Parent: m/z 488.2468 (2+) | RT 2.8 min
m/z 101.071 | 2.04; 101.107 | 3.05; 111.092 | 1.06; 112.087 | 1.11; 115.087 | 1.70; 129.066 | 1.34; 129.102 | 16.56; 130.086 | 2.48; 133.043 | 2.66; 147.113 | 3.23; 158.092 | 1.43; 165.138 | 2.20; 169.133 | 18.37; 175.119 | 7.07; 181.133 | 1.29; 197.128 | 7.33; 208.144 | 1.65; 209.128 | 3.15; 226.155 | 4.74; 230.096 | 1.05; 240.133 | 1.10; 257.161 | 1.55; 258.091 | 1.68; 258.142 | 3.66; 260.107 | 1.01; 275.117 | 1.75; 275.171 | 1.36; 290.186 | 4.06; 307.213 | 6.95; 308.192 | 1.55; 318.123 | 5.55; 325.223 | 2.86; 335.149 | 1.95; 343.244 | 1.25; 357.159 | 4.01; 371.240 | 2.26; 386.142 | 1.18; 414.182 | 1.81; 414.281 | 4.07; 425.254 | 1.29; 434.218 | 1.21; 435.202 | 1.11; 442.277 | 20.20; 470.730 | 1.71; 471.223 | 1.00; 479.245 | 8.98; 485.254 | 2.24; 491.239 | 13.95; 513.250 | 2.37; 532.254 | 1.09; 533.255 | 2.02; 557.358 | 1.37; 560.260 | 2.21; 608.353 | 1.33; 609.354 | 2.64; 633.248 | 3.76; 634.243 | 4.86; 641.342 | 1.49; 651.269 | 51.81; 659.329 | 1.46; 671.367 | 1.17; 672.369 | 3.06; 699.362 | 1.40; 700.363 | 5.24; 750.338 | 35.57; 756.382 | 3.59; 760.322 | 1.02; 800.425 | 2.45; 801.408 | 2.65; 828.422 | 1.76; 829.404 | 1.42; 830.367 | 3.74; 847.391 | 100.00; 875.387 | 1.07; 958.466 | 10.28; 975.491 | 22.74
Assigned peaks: 101.107 a1, 112.087 imm(R-NH3), 133.043 imm(C(cam)), 158.092 y1-NH3, 169.133 internal PV-CO, 175.119 y1, 197.128 internal PV, 208.144 b2-H2O, 209.128 b2-NH3, 226.155 b2, 260.107 internal VC[+57.0215], 307.213 b3-H2O, 318.123 y2-NH3, 325.223 b3, 335.149 y2, 357.159 internal PVC[+57.0215], 414.182 internal PVC[+57.0215]G, 434.218 y3, 479.245 prec-H2O(2+), 485.254 b4, 491.239 y4, 513.250 internal PVC[+57.0215]GV, 634.243 y5-NH3, 641.342 b6, 651.269 y5, 750.338 y6, 830.367 y7-NH3, 847.391 y7, 975.491 prec
Match: KPVC[+57.0215]GVC[+57.0215]R
Confidence in the match: 0.99
PTMs: carbamidomethylation on C4 and carbamidomethylation on C7
Chemical formula: C39H70N14O11S2
Calculated monoisotopic mass: 974.4790 Da
Mass error: +0.1 ppm
Explained intensity: 71%
Bonds covered: 7 of 7
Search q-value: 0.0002
Neutral mass: 974.479 Da
Residues whose order the peaks leave open: none

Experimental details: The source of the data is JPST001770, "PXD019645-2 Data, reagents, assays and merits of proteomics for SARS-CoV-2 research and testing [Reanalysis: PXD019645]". Digestion: trypsin. Spectra were acquired on Orbitrap Fusion Lumos.